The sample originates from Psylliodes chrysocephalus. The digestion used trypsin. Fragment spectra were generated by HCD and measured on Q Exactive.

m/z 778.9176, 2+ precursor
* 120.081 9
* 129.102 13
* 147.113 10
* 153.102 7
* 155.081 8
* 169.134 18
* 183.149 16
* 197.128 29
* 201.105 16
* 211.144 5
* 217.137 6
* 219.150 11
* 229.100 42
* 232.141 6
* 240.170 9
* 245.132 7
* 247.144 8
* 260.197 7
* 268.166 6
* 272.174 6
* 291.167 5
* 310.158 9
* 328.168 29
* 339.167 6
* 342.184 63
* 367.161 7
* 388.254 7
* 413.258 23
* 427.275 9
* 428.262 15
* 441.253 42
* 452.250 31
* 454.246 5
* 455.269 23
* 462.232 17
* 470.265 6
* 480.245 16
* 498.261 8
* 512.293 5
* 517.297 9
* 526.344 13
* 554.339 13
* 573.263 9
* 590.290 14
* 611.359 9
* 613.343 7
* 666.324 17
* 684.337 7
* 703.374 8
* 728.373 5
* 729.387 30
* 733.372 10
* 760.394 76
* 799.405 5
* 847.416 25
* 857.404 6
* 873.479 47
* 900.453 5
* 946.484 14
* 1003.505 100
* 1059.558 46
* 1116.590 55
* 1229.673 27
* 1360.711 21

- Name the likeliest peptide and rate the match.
  VPMLIGVNSEEQLK
ID confidence: 90%

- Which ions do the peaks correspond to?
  {"147.113": "y1 +K", "260.197": "y2 +L", "388.254": "y3 +Q", "517.297": "y4 +E", "733.372": "y6 +SE", "847.416": "y7 +N", "946.484": "y8 +V", "1003.505": "y9 +G", "1116.590": "y10 +I", "1229.673": "y11 +L", "1360.711": "y12 +M", "729.387": "y13++ +P", "197.128": "b2 +VP", "328.168": "b3 +M", "441.253": "b4 +L", "554.339": "b5 +I", "611.359": "b6 +G", "129.102": "y1-H2O", "310.158": "b3-H2O", "169.134": "a2", "413.258": "a4", "526.344": "a5", "201.105": "int(PM-CO)", "217.137": "int(ML-CO)", "229.100": "int(PM)", "245.132": "int(ML)", "342.184": "int(PML)", "455.269": "int(PMLI)", "512.293": "int(PMLIG)"}
Looks chimeric with: ETGPIWIGIQGNSGK, charge 2, m/z 778.91; its peaks: y3 291.167, y5 462.232, y6 590.290, b6 684.337, y7 703.374, y8 760.394, y9 873.479, y10 1059.558